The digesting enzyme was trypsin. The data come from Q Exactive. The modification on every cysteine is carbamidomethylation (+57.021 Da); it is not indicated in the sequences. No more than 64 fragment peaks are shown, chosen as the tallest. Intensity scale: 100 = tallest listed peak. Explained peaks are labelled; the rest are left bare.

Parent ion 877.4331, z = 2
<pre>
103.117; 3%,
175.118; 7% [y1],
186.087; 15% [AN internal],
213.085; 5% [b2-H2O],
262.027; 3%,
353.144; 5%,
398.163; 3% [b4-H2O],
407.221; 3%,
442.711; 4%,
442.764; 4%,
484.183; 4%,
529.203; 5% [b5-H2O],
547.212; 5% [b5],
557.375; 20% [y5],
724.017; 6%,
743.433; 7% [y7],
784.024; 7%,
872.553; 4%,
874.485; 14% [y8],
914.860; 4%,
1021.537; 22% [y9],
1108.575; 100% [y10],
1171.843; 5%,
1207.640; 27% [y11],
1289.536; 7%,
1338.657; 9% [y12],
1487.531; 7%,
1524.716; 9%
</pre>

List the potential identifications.
ETANMVSFMADVIGIR
How sure: 0.90
Runners-up: n/a

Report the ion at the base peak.
m/z 1108.575 corresponds to y10, i.e. the last 10 residues (SFMADVIGIR), charge 1+.

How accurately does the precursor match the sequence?
m/z calculated: 877.4342. Resulting error: -1.3 ppm.